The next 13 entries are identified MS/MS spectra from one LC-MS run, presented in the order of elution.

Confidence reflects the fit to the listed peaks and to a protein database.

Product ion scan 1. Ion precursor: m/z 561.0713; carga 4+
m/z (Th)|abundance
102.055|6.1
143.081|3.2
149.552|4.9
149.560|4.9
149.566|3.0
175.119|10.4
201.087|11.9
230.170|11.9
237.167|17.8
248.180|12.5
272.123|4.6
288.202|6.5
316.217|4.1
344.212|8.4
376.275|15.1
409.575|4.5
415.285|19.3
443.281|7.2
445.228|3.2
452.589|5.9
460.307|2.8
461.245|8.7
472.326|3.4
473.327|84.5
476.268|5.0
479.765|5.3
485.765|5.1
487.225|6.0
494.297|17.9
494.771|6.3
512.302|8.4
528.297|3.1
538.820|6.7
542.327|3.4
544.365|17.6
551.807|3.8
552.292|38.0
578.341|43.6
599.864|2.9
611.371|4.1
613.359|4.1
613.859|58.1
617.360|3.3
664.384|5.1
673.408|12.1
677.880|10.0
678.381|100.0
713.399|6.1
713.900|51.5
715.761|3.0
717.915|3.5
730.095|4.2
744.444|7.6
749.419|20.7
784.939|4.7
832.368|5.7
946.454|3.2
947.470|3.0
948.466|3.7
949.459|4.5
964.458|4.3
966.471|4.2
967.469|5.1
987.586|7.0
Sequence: [TMT6plex]-K[TMT6plex]EEAAPAAEAAAEAPK[TMT6plex]
Estimated confidence: 99%
Chemical formula: C90[13C]12H168N21[15N]3O31
Explained intensity: 64%
Protein's organism: Chaetomium thermophilum
Marked peaks: 102.055 = imm. E | 143.081 = int. AA | 201.087 = int. EA | 230.170 = tag ion | 237.167 = y2++ | 272.123 = int. EAA | 376.275 = y1+ | 473.327 = y2+ | 494.297 = b5++ | 544.365 = y3+ | 578.341 = b7++ | 613.859 = b8++ | 673.408 = y4+ | 678.381 = b9++ | 713.900 = b10++ | 744.444 = y5+ | 749.419 = b11++ | 784.939 = b12++ | 987.586 = b5+

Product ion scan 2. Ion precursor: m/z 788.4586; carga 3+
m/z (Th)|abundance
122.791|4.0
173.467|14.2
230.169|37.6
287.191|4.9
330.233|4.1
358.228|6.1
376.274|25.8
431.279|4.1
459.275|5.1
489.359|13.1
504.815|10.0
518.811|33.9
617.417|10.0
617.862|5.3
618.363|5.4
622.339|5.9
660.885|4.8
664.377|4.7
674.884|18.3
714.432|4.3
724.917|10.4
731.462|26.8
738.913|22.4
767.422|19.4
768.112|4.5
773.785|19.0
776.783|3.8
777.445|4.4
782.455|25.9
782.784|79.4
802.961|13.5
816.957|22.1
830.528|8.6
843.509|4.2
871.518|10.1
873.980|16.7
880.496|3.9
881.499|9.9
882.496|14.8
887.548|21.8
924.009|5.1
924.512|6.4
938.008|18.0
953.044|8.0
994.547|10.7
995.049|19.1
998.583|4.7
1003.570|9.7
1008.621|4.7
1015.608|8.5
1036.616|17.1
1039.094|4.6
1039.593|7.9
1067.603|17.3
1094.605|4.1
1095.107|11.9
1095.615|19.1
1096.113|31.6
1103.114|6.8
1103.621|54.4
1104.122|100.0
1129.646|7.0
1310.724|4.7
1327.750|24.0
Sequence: [TMT6plex]-GATYGK[TMT6plex]PTNQGVNQLK[TMT6plex]
Estimated confidence: 99%
Chemical formula: C96[13C]12H178N25[15N]3O30
Explained intensity: 61%
Protein's organism: Chaetomium thermophilum
Marked peaks: 230.169 = tag ion | 287.191 = b1+ | 330.233 = a2+ | 358.228 = b2+ | 376.274 = y1+ | 431.279 = a3+ | 459.275 = b3+ | 489.359 = y2+ | 518.811 = b6++ | 617.417 = y3+ | 617.862 = b8++ | 618.363 = b8++ M+1 | 622.339 = b4+ | 664.377 = y10++ | 674.884 = b9++ | 714.432 = y4-NH3+ | 731.462 = y4+ | 738.913 = b10++ | 767.422 = b11++ | 782.455 = prec-H2O+++ | 782.784 = prec-NH3+++ | 816.957 = b12++ | 830.528 = y5+ | 871.518 = y12++ | 873.980 = b13++ | 887.548 = y6+ | 938.008 = b14++ | 953.044 = y13++ | 994.547 = b15++ | 995.049 = b15++ M+1 | 998.583 = y7-NH3+ | 1003.570 = y14++ | 1008.621 = a6+ | 1015.608 = y7+ | 1036.616 = b6+ | 1039.094 = y15++ | 1039.593 = y15++ M+1 | 1129.646 = y8+ | 1310.724 = y10-NH3+ | 1327.750 = y10+

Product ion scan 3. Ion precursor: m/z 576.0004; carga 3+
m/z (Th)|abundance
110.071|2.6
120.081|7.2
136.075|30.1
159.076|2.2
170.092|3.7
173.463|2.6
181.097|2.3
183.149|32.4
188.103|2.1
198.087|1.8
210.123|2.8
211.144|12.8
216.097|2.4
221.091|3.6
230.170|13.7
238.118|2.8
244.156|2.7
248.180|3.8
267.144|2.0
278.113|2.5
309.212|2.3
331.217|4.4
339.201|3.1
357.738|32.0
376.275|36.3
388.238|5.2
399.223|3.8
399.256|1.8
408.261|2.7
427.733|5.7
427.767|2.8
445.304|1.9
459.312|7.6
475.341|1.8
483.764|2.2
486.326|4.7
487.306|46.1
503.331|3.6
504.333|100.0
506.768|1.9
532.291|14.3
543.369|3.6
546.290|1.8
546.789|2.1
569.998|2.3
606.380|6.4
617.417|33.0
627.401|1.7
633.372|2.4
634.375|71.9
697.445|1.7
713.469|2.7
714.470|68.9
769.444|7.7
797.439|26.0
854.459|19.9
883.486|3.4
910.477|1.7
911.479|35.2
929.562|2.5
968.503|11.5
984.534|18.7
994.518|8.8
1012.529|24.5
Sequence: [TMT6plex]-TGVFYGGTPIQK[TMT6plex]
Estimated confidence: 99%
Chemical formula: C75[13C]8H130N16[15N]2O21
Explained intensity: 89%
Protein's organism: Chaetomium thermophilum
Marked peaks: 120.081 = imm. F | 136.075 = imm. Y | 159.076 = int. GT | 183.149 = int. PI-CO | 198.087 = int. GGT-H2O | 211.144 = int. PI | 216.097 = int. GGT | 221.091 = int. YG | 230.170 = tag ion | 244.156 = y2-NH3++ | 278.113 = int. YGG | 309.212 = y3++ | 331.217 = b1+ | 339.201 = int. PIQ | 357.738 = y4++ | 376.275 = y1+ | 388.238 = b2+ | 399.256 = y5-H2O++ | 408.261 = y5++ | 427.767 = y6-H2O++ | 459.312 = a3+ | 486.326 = y2-H2O+ | 487.306 = b3+ | 504.333 = y2+ | 569.998 = prec-H2O+++ | 606.380 = a4+ | 617.417 = y3+ | 634.375 = b4+ | 697.445 = y4-NH3+ | 714.470 = y4+ | 769.444 = a5+ | 797.439 = b5+ | 854.459 = b6+ | 883.486 = a7+ | 911.479 = b7+ | 929.562 = y7+ | 984.534 = a8+ | 994.518 = b8-H2O+ | 1012.529 = b8+

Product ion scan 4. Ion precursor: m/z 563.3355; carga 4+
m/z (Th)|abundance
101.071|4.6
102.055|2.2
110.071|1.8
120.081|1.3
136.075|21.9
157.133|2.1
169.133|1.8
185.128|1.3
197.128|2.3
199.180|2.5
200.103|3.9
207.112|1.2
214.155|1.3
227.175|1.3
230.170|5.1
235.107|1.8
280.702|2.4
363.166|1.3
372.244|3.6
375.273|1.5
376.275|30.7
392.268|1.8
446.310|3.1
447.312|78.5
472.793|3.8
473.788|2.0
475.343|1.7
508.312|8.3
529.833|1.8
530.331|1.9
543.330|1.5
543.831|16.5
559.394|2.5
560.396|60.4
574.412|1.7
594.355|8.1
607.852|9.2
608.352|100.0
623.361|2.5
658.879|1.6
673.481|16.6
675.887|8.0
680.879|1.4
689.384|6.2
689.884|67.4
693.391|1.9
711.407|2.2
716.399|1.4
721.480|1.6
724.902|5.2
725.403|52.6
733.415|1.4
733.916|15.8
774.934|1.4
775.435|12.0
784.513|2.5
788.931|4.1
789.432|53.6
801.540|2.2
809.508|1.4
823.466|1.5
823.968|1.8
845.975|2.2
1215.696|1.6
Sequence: [TMT6plex]-VK[TMT6plex]EEAAEYAQILAK[TMT6plex]
Estimated confidence: 99%
Chemical formula: C94[13C]12H175N20[15N]3O29
Explained intensity: 82%
Protein's organism: Chaetomium thermophilum
Marked peaks: 101.071 = imm. Q | 102.055 = imm. E | 136.075 = imm. Y | 157.133 = int. LA-CO | 185.128 = int. LA | 199.180 = int. IL-CO | 200.103 = int. AQ | 207.112 = int. YA-CO | 227.175 = int. IL | 230.170 = tag ion | 235.107 = int. YA | 280.702 = y3++ | 363.166 = int. YAQ | 376.275 = y1+ | 447.312 = y2+ | 472.793 = b4++ | 508.312 = b5++ | 543.831 = b6++ | 560.396 = y3+ | 608.352 = b7++ | 673.481 = y4+ | 680.879 = b8-H2O++ | 689.884 = b8++ | 716.399 = b9-H2O++ | 725.403 = b9++ | 784.513 = y5-NH3+ | 789.432 = b10++ | 801.540 = y5+ | 845.975 = b11++ | 1215.696 = b7+

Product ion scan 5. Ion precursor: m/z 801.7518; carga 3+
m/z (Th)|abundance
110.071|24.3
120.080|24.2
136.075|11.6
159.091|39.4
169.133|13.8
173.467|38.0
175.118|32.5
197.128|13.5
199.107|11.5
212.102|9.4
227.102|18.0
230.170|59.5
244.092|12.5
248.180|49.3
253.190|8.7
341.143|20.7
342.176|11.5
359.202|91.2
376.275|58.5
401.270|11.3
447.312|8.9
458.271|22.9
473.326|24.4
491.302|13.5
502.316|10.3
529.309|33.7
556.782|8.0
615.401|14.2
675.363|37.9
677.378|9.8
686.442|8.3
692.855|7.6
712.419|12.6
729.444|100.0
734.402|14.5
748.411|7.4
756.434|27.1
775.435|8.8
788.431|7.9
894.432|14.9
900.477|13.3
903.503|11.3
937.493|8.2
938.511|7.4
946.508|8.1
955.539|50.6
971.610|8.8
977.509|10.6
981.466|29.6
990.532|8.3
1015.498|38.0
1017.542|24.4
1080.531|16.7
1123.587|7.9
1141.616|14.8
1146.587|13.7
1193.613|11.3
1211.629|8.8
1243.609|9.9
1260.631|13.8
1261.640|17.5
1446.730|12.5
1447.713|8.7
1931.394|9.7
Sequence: [TMT6plex]-FSPNPQNPVIVSC[Carbamidomethyl]GWDK[TMT6plex]
Estimated confidence: 99%
Chemical formula: C103[13C]8H169N25[15N]2O30S
Explained intensity: 26%
Protein's organism: Chaetomium thermophilum
Marked peaks: 120.080 = imm. F | 159.091 = imm. W | 230.170 = tag ion | 376.275 = y1+ | 491.302 = y2+ | 675.363 = b4+ | 677.378 = y3+ | 734.402 = y4+ | 894.432 = y5+ | 900.477 = b6+ | 981.466 = y6+ | 1080.531 = y7+ | 1193.613 = y8+

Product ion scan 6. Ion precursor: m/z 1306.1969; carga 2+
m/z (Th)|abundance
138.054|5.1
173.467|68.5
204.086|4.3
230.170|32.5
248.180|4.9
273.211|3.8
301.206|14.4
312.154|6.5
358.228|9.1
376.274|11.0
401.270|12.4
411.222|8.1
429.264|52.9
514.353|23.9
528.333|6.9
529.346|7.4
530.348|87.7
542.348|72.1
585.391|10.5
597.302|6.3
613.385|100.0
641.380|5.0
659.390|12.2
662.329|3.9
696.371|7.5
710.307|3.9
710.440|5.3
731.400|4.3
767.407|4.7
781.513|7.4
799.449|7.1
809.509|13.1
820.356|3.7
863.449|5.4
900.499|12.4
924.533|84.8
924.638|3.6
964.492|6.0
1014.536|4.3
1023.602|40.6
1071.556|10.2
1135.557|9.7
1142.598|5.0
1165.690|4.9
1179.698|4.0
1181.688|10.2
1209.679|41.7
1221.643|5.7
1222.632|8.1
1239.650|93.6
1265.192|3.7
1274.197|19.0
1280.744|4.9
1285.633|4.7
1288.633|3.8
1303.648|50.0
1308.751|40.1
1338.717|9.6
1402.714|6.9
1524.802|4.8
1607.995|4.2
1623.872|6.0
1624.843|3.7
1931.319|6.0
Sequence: [TMT6plex]-AGAIAPVDVWVPAGNTGM[Oxidation]EPGK[TMT6plex]
Estimated confidence: 99%
Chemical formula: C111[13C]8H189N27[15N]2O34S
Explained intensity: 86%
Protein's organism: Chaetomium thermophilum
Marked peaks: 230.170 = tag ion | 273.211 = a1+ | 301.206 = b1+ | 312.154 = int. PVD | 358.228 = b2+ | 376.274 = y1+ | 401.270 = a3+ | 411.222 = int. PVDV | 429.264 = b3+ | 514.353 = a4+ | 530.348 = y3+ | 542.348 = b4+ | 585.391 = a5+ | 597.302 = int. PVDVW | 613.385 = b5+ | 641.380 = y4-H2O+ | 659.390 = y4+ | 696.371 = int. PVDVWV | 710.440 = b6+ | 781.513 = a7+ | 799.449 = y6-CH4SO+ | 809.509 = b7+ | 863.449 = y6+ | 900.499 = y7-CH4SO+ | 924.533 = b8+ | 964.492 = y7+ | 1014.536 = y8-CH4SO+ | 1023.602 = b9+ | 1071.556 = y9-CH4SO+ | 1135.557 = y9+ | 1142.598 = y10-CH4SO+ | 1181.688 = a10+ | 1209.679 = b10+ | 1239.650 = y11-CH4SO+ | 1274.197 = prec-CH4SO++ | 1280.744 = a11+ | 1285.633 = y11-H2O+ | 1303.648 = y11+ | 1308.751 = b11+ | 1338.717 = y12-CH4SO+ | 1402.714 = y12+ | 1524.802 = y13-CH4SO+ | 1623.872 = y14-CH4SO+

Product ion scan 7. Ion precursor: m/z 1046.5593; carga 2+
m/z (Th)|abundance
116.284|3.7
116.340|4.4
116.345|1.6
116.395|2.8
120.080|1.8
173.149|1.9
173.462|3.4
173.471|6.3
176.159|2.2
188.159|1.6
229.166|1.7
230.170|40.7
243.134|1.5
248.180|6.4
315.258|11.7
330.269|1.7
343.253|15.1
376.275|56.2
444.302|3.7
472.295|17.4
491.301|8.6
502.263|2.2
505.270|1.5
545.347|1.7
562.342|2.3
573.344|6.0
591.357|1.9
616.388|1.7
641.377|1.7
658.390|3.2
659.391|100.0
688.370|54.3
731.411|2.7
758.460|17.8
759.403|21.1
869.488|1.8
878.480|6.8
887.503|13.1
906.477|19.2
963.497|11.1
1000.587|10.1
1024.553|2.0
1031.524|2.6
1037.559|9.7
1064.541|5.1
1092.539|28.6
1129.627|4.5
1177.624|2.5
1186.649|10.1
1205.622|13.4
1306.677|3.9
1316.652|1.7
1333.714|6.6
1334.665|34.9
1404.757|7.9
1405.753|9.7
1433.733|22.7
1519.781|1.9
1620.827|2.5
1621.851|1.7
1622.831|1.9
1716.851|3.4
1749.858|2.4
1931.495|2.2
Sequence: [TMT6plex]-IETDAFGEIEVPADK[TMT6plex]
Estimated confidence: 99%
Chemical formula: C88[13C]8H152N18[15N]2O31
Explained intensity: 91%
Protein's organism: Chaetomium thermophilum
Marked peaks: 120.080 = imm. F | 230.170 = tag ion | 243.134 = int. EI | 315.258 = a1+ | 343.253 = b1+ | 376.275 = y1+ | 444.302 = a2+ | 472.295 = b2+ | 491.301 = y2+ | 545.347 = a3+ | 562.342 = y3+ | 573.344 = b3+ | 641.377 = y4-H2O+ | 659.391 = y4+ | 688.370 = b4+ | 731.411 = a5+ | 758.460 = y5+ | 759.403 = b5+ | 869.488 = y6-H2O+ | 878.480 = a6+ | 887.503 = y6+ | 906.477 = b6+ | 963.497 = b7+ | 1000.587 = y7+ | 1037.559 = prec-H2O++ | 1064.541 = a8+ | 1092.539 = b8+ | 1129.627 = y8+ | 1177.624 = a9+ | 1186.649 = y9+ | 1205.622 = b9+ | 1306.677 = a10+ | 1316.652 = b10-H2O+ | 1333.714 = y10+ | 1334.665 = b10+ | 1404.757 = y11+ | 1405.753 = y11+ M+1 | 1433.733 = b11+ | 1519.781 = y12+ | 1620.827 = y13+ | 1716.851 = b14+ | 1749.858 = y14+

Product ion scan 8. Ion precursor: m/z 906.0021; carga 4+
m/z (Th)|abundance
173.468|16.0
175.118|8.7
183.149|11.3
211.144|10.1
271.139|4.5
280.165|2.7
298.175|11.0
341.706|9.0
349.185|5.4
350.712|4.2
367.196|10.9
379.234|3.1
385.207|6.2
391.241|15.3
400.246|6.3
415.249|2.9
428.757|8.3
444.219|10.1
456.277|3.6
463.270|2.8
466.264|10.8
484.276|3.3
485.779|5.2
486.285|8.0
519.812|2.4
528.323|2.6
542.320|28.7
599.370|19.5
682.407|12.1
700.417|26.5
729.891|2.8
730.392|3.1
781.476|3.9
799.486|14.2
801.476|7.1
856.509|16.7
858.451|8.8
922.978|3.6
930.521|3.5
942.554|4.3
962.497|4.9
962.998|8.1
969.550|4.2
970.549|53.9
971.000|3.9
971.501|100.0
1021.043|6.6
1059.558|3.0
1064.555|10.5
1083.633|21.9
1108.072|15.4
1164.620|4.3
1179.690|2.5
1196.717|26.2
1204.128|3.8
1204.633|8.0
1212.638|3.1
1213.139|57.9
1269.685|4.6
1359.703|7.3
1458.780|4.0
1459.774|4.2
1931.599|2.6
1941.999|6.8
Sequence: [TMT6plex]-NAALTVGNILPLSSVPEGTVVSNVEEK[TMT6plex]PGDR
Estimated confidence: 99%
Chemical formula: C152[13C]8H268N40[15N]2O52
Explained intensity: 79%
Protein's organism: Chaetomium thermophilum
Marked peaks: 175.118 = y1+ | 183.149 = int. LP-CO | 211.144 = int. LP | 271.139 = int. VGN | 280.165 = int. PLS-H2O | 298.175 = int. PLS | 385.207 = int. PLSS | 415.249 = b2+ | 444.219 = y4+ | 484.276 = int. PLSSV | 486.285 = b3+ | 599.370 = b4+ | 682.407 = b5-H2O+ | 700.417 = b5+ | 729.891 = y11++ | 730.392 = y11++ M+1 | 781.476 = b6-H2O+ | 799.486 = b6+ | 801.476 = y5+ | 856.509 = b7+ | 858.451 = y14++ | 922.978 = y15++ | 930.521 = y6+ | 942.554 = a8+ | 962.497 = y16-H2O++ | 962.998 = y16-NH3++ | 970.549 = b8+ | 971.501 = y16++ | 1021.043 = y17++ | 1059.558 = y7+ | 1064.555 = y18++ | 1083.633 = b9+ | 1108.072 = y19++ | 1164.620 = y20++ | 1179.690 = b10-NH3+ | 1196.717 = b10+ | 1204.128 = y21-H2O++ | 1204.633 = y21-NH3++ | 1213.139 = y21++ | 1269.685 = y22++ | 1359.703 = y10+ | 1458.780 = y11+ | 1459.774 = y11+ M+1 | 1941.999 = y16+

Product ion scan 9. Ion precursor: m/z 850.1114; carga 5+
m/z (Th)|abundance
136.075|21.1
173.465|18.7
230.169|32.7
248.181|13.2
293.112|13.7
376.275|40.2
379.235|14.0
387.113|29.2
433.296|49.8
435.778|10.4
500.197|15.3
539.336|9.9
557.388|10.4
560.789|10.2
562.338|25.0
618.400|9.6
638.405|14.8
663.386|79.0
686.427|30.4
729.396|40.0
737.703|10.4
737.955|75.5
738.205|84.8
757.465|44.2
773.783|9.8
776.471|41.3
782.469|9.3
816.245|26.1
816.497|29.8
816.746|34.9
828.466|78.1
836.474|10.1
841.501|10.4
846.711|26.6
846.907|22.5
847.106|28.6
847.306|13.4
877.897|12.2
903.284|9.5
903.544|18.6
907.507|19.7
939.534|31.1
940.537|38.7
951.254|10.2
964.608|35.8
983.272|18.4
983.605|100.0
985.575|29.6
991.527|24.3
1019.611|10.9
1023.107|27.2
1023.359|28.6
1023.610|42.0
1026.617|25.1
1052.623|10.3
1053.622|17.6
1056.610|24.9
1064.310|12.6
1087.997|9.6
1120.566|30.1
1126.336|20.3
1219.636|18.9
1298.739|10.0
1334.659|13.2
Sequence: [TMT6plex]-TLLEAIDAIEPPK[TMT6plex]RPTDK[TMT6plex]PLRLPLQDVYK[TMT6plex]
Estimated confidence: 99%
Chemical formula: C184[13C]16H333N43[15N]4O52
Explained intensity: 34%
Protein's organism: Chaetomium thermophilum
Marked peaks: 136.075 = imm. Y | 230.169 = tag ion | 376.275 = y1+ | 539.336 = y2+ | 557.388 = b3+ | 638.405 = y3+ | 686.427 = b4+ | 757.465 = b5+ | 773.783 = b17+++ | 846.711 = prec-NH3^5 | 846.907 = prec-NH3^5 M+1 | 847.106 = prec-NH3^5 M+2 | 847.306 = prec-NH3^5 M+3 | 951.254 = y18+++ | 964.608 = y12++ | 983.605 = y19+++ | 985.575 = b7+ | 1026.617 = y20+++ | 1056.610 = b8+ | 1064.310 = y21+++ | 1087.997 = y22+++ | 1126.336 = y23+++ | 1298.739 = b10+

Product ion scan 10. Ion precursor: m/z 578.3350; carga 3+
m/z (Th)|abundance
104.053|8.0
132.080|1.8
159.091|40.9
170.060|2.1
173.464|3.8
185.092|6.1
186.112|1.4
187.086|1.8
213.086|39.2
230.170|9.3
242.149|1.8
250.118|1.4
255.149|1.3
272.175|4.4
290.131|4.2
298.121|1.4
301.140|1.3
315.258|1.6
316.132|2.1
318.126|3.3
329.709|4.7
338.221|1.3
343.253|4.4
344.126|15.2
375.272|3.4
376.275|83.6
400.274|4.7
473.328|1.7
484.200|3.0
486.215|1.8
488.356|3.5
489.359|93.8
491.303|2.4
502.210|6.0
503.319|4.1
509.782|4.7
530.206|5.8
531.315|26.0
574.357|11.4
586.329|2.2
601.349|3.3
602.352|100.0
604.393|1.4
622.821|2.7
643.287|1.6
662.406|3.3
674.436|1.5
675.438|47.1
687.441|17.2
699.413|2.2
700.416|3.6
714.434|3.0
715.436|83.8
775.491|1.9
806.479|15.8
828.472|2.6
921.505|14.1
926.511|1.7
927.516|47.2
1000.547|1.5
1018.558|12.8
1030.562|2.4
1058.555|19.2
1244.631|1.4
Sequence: [TMT6plex]-LGMAIPDMWIK[TMT6plex]
Estimated confidence: 99%
Chemical formula: C75[13C]8H135N15[15N]2O18S2
Explained intensity: 91%
Protein's organism: Chaetomium thermophilum
Marked peaks: 104.053 = imm. M | 159.091 = imm. W | 185.092 = int. PD-CO | 213.086 = int. PD | 230.170 = tag ion | 290.131 = int. MW-CO | 315.258 = a1+ | 318.126 = int. MW | 329.709 = y3-NH3++ | 338.221 = y3++ | 343.253 = b1+ | 344.126 = int. PDM | 376.275 = y1+ | 400.274 = b2+ | 489.359 = y2+ | 503.319 = a3+ | 509.782 = y6++ | 530.206 = int. PDMW | 531.315 = b3+ | 574.357 = a4+ | 602.352 = b4+ | 643.287 = int. PDMWI | 675.438 = y3+ | 687.441 = a5+ | 715.436 = b5+ | 806.479 = y4+ | 921.505 = y5+ | 927.516 = b7+ | 1000.547 = y6-H2O+ | 1018.558 = y6+ | 1030.562 = a8+ | 1058.555 = b8+ | 1244.631 = b9+

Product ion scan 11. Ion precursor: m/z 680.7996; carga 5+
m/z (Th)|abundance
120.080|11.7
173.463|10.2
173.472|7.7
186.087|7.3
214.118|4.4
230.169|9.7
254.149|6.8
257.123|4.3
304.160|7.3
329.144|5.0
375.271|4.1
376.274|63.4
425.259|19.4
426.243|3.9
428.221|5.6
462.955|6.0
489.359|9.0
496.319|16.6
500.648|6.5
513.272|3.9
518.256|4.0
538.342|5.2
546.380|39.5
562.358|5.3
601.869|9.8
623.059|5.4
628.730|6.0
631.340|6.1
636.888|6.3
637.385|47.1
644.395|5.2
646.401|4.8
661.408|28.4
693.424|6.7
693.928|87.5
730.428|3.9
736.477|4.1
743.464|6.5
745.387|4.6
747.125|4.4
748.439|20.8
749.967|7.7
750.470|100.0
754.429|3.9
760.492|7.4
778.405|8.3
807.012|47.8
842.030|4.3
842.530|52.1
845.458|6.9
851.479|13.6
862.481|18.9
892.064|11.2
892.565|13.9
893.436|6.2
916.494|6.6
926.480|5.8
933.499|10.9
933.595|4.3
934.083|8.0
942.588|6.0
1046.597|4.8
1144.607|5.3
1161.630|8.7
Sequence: [TMT6plex]-YIQK[TMT6plex]PNAIILAVTAANVDLANSDGLK[TMT6plex]
Estimated confidence: 99%
Chemical formula: C145[13C]12H262N35[15N]3O44
Explained intensity: 73%
Protein's organism: Chaetomium thermophilum
Marked peaks: 186.087 = int. NA | 214.118 = int. NV | 230.169 = tag ion | 257.123 = int. AAN | 329.144 = int. NVD | 376.274 = y1+ | 489.359 = y2+ | 496.319 = b4++ | 546.380 = y3+ | 601.869 = b6++ | 637.385 = b7++ | 661.408 = y4+ | 693.928 = b8++ | 730.428 = y5-H2O+ | 748.439 = y5+ | 750.470 = b9++ | 807.012 = b10++ | 842.530 = b11++ | 845.458 = y6-NH3+ | 862.481 = y6+ | 892.064 = b12++ | 892.565 = b12++ M+1 | 916.494 = y7-NH3+ | 934.083 = b13-NH3++ | 942.588 = b13++ | 1046.597 = y8+ | 1144.607 = y9-NH3+ | 1161.630 = y9+

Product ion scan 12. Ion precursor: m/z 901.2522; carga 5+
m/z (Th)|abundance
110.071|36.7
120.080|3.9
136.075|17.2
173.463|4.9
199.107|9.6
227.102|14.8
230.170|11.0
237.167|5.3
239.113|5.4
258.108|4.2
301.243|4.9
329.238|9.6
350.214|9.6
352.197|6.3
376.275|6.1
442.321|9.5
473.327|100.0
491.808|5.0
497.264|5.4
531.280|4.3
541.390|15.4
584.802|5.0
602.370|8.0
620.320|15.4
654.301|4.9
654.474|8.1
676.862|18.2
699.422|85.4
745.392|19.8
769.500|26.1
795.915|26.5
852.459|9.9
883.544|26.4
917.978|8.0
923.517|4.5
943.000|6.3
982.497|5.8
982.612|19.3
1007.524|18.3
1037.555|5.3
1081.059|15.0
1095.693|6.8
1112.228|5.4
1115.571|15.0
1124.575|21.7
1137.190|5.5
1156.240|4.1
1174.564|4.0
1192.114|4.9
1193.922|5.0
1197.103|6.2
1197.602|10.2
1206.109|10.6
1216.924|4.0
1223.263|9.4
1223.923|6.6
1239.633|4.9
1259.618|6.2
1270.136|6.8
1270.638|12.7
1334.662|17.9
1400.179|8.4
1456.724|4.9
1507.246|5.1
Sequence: [TMT6plex]-VLVLDNVIQC[Carbamidomethyl]TERDEFSYQEMITHLAMNSHPEPK[TMT6plex]
Estimated confidence: 99%
Chemical formula: C191[13C]8H315N49[15N]2O61S3
Explained intensity: 92%
Protein's organism: Chaetomium thermophilum
Marked peaks: 110.071 = imm. H | 120.080 = imm. F | 136.075 = imm. Y | 199.107 = int. PE-CO | 227.102 = int. PE | 230.170 = tag ion | 237.167 = y2++ | 239.113 = int. TH | 258.108 = int. QE | 301.243 = a1+ | 329.238 = b1+ | 350.214 = y4++ | 352.197 = int. ITH | 376.275 = y1+ | 442.321 = b2+ | 473.327 = y2+ | 497.264 = y11+++ | 541.390 = b3+ | 584.802 = y8++ | 602.370 = y3+ | 620.320 = y9++ | 654.474 = b4+ | 676.862 = y10++ | 699.422 = y4+ | 745.392 = y11++ | 769.500 = b5+ | 795.915 = y12++ | 852.459 = y13++ | 883.544 = b6+ | 917.978 = y14++ | 923.517 = y6+ | 943.000 = b14++ | 982.497 = y15++ | 982.612 = b7+ | 1007.524 = b15++ | 1037.555 = y7+ | 1081.059 = b16++ | 1095.693 = b8+ | 1112.228 = b26+++ | 1115.571 = b17-H2O++ | 1124.575 = b17++ | 1193.922 = b28+++ | 1197.103 = b18-H2O++ | 1197.602 = b18-NH3++ | 1206.109 = b18++ | 1239.633 = y9+ | 1270.136 = b19++ | 1270.638 = b19++ M+1 | 1334.662 = b20++ | 1400.179 = b21++ | 1456.724 = b22++ | 1507.246 = b23++

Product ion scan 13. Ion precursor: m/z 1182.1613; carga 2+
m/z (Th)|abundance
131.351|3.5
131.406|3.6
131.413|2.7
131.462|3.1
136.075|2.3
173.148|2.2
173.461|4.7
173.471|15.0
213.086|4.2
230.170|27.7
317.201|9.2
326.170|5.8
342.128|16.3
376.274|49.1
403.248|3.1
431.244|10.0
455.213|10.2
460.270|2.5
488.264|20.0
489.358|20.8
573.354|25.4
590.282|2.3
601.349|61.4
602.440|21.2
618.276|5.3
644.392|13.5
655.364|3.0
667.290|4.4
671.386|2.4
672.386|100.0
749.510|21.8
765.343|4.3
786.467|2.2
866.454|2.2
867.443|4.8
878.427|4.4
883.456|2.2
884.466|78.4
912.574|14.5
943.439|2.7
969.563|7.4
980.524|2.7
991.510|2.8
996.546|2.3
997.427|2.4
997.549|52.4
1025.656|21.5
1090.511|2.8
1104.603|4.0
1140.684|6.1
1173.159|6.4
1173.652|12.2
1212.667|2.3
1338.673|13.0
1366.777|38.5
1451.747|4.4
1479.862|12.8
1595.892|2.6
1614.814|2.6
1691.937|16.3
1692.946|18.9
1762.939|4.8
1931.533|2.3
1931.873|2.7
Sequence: [TMT6plex]-SNGLAPDIPEDLYFLIK[TMT6plex]
Estimated confidence: 99%
Chemical formula: C105[13C]8H177N21[15N]2O31
Explained intensity: 90%
Protein's organism: Chaetomium thermophilum
Marked peaks: 136.075 = imm. Y | 213.086 = int. PD | 230.170 = tag ion | 317.201 = b1+ | 326.170 = int. PDI | 342.128 = int. PED | 376.274 = y1+ | 403.248 = a2+ | 431.244 = b2+ | 455.213 = int. DIPE | 460.270 = a3+ | 488.264 = b3+ | 489.358 = y2+ | 573.354 = a4+ | 601.349 = b4+ | 602.440 = y3+ | 618.276 = int. PEDLY | 644.392 = a5+ | 655.364 = b5-NH3+ | 667.290 = int. PDIPED | 672.386 = b5+ | 749.510 = y4+ | 765.343 = int. PEDLYF | 866.454 = b7-H2O+ | 867.443 = b7-NH3+ | 884.466 = b7+ | 912.574 = y5+ | 980.524 = b8-NH3+ | 997.549 = b8+ | 1025.656 = y6+ | 1140.684 = y7+ | 1173.159 = prec-H2O++ | 1173.652 = prec-NH3++ | 1338.673 = b11+ | 1366.777 = y9+ | 1451.747 = b12+ | 1479.862 = y10+ | 1614.814 = b13+ | 1691.937 = y12+ | 1692.946 = y12+ M+1

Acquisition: The biological source of the sample is Thermochaetoides thermophila. Recorded for this sample: strain: CGMCC 3.17990; material: mycelium; medium: CCM medium; time: 3 days growth; temperature: 30, 50 and 55 °C mixed in one TMT set; fraction: 6. The proteins were cleaved with trypsin. Peptides were fragmented with HCD and the spectra were recorded on Q Exactive Plus.